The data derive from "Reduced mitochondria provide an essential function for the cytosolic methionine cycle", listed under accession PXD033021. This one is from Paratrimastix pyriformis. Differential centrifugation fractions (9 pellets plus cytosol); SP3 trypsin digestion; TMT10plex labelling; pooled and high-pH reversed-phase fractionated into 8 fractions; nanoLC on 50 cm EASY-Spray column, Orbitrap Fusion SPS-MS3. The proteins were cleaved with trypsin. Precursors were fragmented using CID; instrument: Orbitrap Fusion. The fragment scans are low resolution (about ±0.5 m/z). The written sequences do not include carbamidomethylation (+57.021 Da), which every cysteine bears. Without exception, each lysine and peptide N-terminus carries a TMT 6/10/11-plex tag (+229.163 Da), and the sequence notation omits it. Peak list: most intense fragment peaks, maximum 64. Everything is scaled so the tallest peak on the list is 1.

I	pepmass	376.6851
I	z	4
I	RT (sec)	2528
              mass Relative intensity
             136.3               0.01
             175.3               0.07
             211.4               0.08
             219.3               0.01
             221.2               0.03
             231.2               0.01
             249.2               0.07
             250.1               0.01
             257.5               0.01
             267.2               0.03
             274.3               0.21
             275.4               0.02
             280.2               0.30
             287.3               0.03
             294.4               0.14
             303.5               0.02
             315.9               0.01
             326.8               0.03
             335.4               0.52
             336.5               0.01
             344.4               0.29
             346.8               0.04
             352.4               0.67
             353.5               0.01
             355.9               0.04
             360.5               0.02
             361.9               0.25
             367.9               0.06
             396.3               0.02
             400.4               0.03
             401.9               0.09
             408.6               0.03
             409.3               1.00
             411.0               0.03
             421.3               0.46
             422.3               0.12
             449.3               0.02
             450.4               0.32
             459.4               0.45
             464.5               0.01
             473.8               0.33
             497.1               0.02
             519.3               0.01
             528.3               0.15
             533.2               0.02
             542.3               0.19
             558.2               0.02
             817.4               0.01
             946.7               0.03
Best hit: GYHDDEHFVR
Chance of being right: 99%
Modifications: only the fixed ones
Chemical formula: C64[13C]4H95N18[15N]O20
Cleavages seen: 9 of 9
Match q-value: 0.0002
Source protein: Poly polymerase and DNA-ligase zn-finger region family protein (PAPYR_144, A0ABQ8UUZ7)
Position in protein: 210-219
Organism: Paratrimastix pyriformis
Order not fixed by the main ion series: none
Fragment matches: 175.3 y1; 211.4 y3++; 274.3 y2; 287.3 b1; 294.4 b3++; 335.4 y5-H2O++; 344.4 y5++; 361.9 b7+++; 400.4 b5-H2O++; 401.9 y6++; 409.3 b5++; 421.3 y3; 422.3 y3 13C; 450.4 b2; 459.4 y7++; 473.8 b6++; 542.3 b7++; 946.7 b6